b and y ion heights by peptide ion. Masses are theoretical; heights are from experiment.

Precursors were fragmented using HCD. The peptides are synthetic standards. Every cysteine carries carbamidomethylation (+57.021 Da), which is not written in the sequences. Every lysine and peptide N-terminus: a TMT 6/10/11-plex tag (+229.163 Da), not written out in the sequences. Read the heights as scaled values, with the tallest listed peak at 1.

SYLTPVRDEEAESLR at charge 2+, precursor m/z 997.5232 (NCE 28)
-----
175.119; 1.00 (y1)
375.235; 0.95 (y3)
833.400; 0.84 (y7)
575.315; 0.67 (y5)
694.397; 0.48 (b4)
704.357; 0.42 (y6)
1161.646; 0.37 (b8)
593.350; 0.30 (b3)
910.467; 0.22 (b14++)
948.427; 0.20 (y8)
317.202; 0.18 (b1)
480.266; 0.18 (b2)
1419.732; 0.16 (b10)
853.925; 0.15 (b13++)
701.352; 0.13 (y12++)
288.203; 0.12 (y2)
650.828; 0.12 (y11++)
1290.689; 0.12 (b9)
810.409; 0.08 (b12++)
1619.811; 0.08 (b12)
757.894; 0.07 (y13++)
581.327; 0.06 (b8++)
-----

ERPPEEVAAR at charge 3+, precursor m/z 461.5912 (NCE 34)
-----
569.309; 1.00 (b8++)
175.119; 0.72 (y1)
484.256; 0.65 (b6++)
545.304; 0.63 (y5)
604.827; 0.58 (b9++)
416.262; 0.51 (y4)
533.790; 0.49 (b7++)
434.730; 0.38 (y8++)
317.193; 0.32 (y3)
258.161; 0.29 (b2++)
868.452; 0.28 (y8)
419.735; 0.26 (b5++)
771.400; 0.22 (y7)
674.347; 0.20 (y6)
512.780; 0.17 (y9++)
386.203; 0.14 (y7++)
359.213; 0.13 (b1)
515.314; 0.10 (b2)
246.156; 0.08 (y2)
355.213; 0.03 (b4++)
967.505; 0.03 (b6)
306.687; 0.02 (b3++)
208.634; 0.01 (y4++)
-----

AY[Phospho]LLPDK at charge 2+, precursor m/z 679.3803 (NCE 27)
-----
376.276; 1.00 (y1)
588.355; 0.56 (y3)
770.405; 0.41 (b4)
982.485; 0.40 (b6)
657.321; 0.10 (b3)
701.440; 0.10 (y4)
301.207; 0.09 (b1)
544.237; 0.06 (b2)
814.524; 0.04 (y5)
1057.553; 0.04 (y6)
491.303; 0.03 (y2)
-----

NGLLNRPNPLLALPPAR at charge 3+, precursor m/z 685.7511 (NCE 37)
-----
175.119; 1.00 (y1)
751.954; 0.88 (b12++)
440.262; 0.72 (y4)
716.435; 0.69 (b11++)
1158.699; 0.59 (y11)
659.893; 0.52 (b10++)
514.319; 0.48 (b3)
624.383; 0.38 (y6)
554.825; 0.37 (b8++)
627.403; 0.37 (b4)
737.467; 0.36 (y7)
947.604; 0.36 (y9)
808.496; 0.30 (b13++)
401.235; 0.22 (b2)
741.446; 0.20 (b5)
344.213; 0.18 (b1)
856.520; 0.17 (y16++)
553.346; 0.14 (y5)
449.277; 0.12 (b6++)
941.067; 0.12 (b16++)
1431.863; 0.12 (b11)
857.022; 0.11 (b14++)
850.551; 0.10 (y8)
343.209; 0.09 (y3)
603.351; 0.08 (b9++)
1061.647; 0.07 (y10)
1502.901; 0.06 (b12)
771.467; 0.05 (y14++)
905.549; 0.05 (b15++)
1318.779; 0.05 (b10)
657.904; 0.04 (y12++)
220.634; 0.03 (y4++)
246.156; 0.02 (y2)
-----

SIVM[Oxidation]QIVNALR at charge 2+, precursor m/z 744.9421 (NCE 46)
-----
317.202; 1.00 (b1)
175.119; 0.82 (y1)
430.286; 0.66 (b2)
529.355; 0.60 (b3)
813.494; 0.13 (y7)
288.203; 0.11 (y2)
676.390; 0.10 (b4)
804.449; 0.10 (b5)
359.240; 0.09 (y3)
572.352; 0.09 (y5)
685.436; 0.08 (y6)
473.283; 0.07 (y4)
343.221; 0.05 (y6++)
917.533; 0.02 (b6)
-----

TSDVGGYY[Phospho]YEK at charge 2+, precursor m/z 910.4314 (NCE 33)
-----
533.277; 1.00 (b3)
376.276; 0.45 (y1)
1188.518; 0.28 (y7)
1287.586; 0.27 (y8)
632.345; 0.26 (b4)
331.218; 0.18 (b1)
689.367; 0.14 (b5)
911.411; 0.14 (y4)
1131.496; 0.14 (y6)
505.318; 0.13 (y2)
668.382; 0.13 (y3)
418.250; 0.12 (b2)
909.452; 0.12 (b7)
746.388; 0.10 (b6)
1444.587; 0.09 (b10)
1489.645; 0.08 (y10)
1152.481; 0.06 (b8)
1074.475; 0.05 (y5)
1402.613; 0.04 (y9)
1315.545; 0.03 (b9)
-----

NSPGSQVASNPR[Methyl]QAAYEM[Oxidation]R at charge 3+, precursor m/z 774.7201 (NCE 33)
-----
322.154; 1.00 (y2)
431.245; 0.92 (b2)
344.213; 0.82 (b1)
1001.003; 0.80 (b17++)
175.119; 0.68 (y1)
800.410; 0.60 (b6)
672.351; 0.21 (b5)
899.478; 0.18 (b7)
936.482; 0.17 (b16++)
1171.590; 0.16 (b10)
946.458; 0.14 (y17++)
576.285; 0.13 (y9++)
585.319; 0.13 (b4)
854.950; 0.13 (b15++)
884.393; 0.13 (y7)
1057.548; 0.13 (b9)
719.884; 0.11 (b12++)
970.516; 0.11 (b8)
819.431; 0.09 (b14++)
685.297; 0.06 (y5)
783.913; 0.06 (b13++)
-----

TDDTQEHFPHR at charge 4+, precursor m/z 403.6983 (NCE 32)
-----
409.231; 1.00 (y3)
561.272; 0.75 (b3)
446.245; 0.74 (b2)
556.299; 0.40 (y4)
175.119; 0.32 (y1)
331.218; 0.20 (b1)
347.183; 0.15 (y5++)
312.178; 0.13 (y2)
693.358; 0.12 (y5)
205.119; 0.10 (y3++)
662.319; 0.06 (b4)
278.653; 0.04 (y4++)
411.704; 0.04 (y6++)
822.401; 0.04 (y6)
475.733; 0.03 (y7++)
526.257; 0.03 (y8++)
231.791; 0.02 (y5+++)
156.593; 0.01 (y2++)
790.378; 0.01 (b5)
-----

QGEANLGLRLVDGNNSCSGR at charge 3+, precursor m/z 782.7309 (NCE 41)
-----
851.342; 1.00 (y8)
729.373; 0.48 (b5)
748.425; 0.43 (b12++)
544.293; 0.27 (b3)
175.119; 0.26 (y1)
966.369; 0.24 (y9)
358.229; 0.22 (b1)
899.478; 0.21 (b7)
584.835; 0.20 (b9++)
615.330; 0.17 (b4)
842.457; 0.15 (b6)
833.957; 0.14 (b14++)
1065.438; 0.14 (y10)
1178.522; 0.12 (y11)
319.172; 0.11 (y3)
890.979; 0.10 (b15++)
415.250; 0.09 (b2)
566.235; 0.09 (y5)
680.278; 0.09 (y6)
994.982; 0.09 (y19++)
690.912; 0.08 (b11++)
232.140; 0.07 (y2)
901.950; 0.07 (y17++)
1012.562; 0.07 (b8)
1086.537; 0.07 (b19++)
866.431; 0.06 (y16++)
934.495; 0.06 (b16++)
479.203; 0.05 (y4)
641.377; 0.04 (b10++)
752.868; 0.04 (y14++)
776.936; 0.04 (b13++)
-----

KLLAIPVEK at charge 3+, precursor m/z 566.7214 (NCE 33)
-----
499.362; 1.00 (b5++)
442.820; 0.79 (b4++)
701.440; 0.75 (y4)
351.223; 0.31 (y4++)
407.302; 0.23 (b3++)
505.318; 0.18 (y2)
997.717; 0.11 (b5)
604.387; 0.10 (y3)
884.633; 0.09 (b4)
376.276; 0.07 (y1)
350.760; 0.06 (b2++)
814.524; 0.05 (y5)
885.561; 0.05 (y6)
597.423; 0.04 (b7++)
294.218; 0.02 (b1++)
547.889; 0.02 (b6++)
661.944; 0.02 (b8++)
813.596; 0.01 (b3)
-----

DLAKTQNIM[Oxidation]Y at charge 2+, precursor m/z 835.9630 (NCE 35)
-----
615.366; 1.00 (b7++)
671.908; 0.44 (b8++)
345.197; 0.23 (b1)
558.345; 0.22 (b6++)
458.281; 0.09 (b2)
494.316; 0.08 (b5++)
529.318; 0.08 (b3)
329.117; 0.06 (y2)
745.426; 0.06 (b9++)
886.576; 0.04 (b4)
1229.725; 0.04 (b7)
987.624; 0.02 (b5)
1115.682; 0.02 (b6)
182.081; 0.01 (y1)
1342.809; 0.01 (b8)
-----

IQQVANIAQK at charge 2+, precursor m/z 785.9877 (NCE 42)
-----
343.254; 1.00 (b1)
599.371; 0.97 (b3)
471.313; 0.90 (b2)
376.276; 0.70 (y1)
698.440; 0.47 (b4)
883.520; 0.47 (b6)
575.371; 0.40 (y3)
769.477; 0.31 (b5)
504.334; 0.29 (y2)
873.536; 0.15 (y6)
688.456; 0.12 (y4)
802.498; 0.12 (y5)
996.604; 0.08 (b7)
1067.641; 0.05 (b8)
972.604; 0.04 (y7)
-----

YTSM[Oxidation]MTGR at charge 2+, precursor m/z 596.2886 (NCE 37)
-----
175.119; 1.00 (y1)
393.234; 0.81 (b1)
581.313; 0.72 (b3)
728.349; 0.68 (b4)
494.281; 0.36 (b2)
232.140; 0.31 (y2)
464.229; 0.29 (y4)
859.389; 0.26 (b5)
799.344; 0.19 (y7)
333.188; 0.17 (y3)
960.437; 0.14 (b6)
1017.458; 0.10 (b7)
-----

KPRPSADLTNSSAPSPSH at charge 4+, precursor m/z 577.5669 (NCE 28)
-----
524.246; 1.00 (y5)
542.651; 0.51 (b11+++)
262.627; 0.45 (y5++)
513.640; 0.44 (b10+++)
712.935; 0.34 (b9++)
769.956; 0.33 (b10++)
156.077; 0.32 (y1)
340.162; 0.32 (y3)
571.661; 0.26 (b12+++)
892.507; 0.23 (b13++)
475.626; 0.20 (b9+++)
682.315; 0.19 (y7)
595.283; 0.17 (y6)
856.988; 0.16 (b12++)
404.248; 0.15 (b7+++)
662.411; 0.13 (b8++)
605.869; 0.11 (b7++)
813.472; 0.11 (b11++)
427.194; 0.10 (y4)
441.943; 0.09 (b8+++)
298.145; 0.08 (y6++)
769.348; 0.08 (y8)
883.390; 0.07 (y9)
243.109; 0.04 (y2)
718.064; 0.04 (b17+++)
442.199; 0.03 (y9++)
385.177; 0.02 (y8++)
-----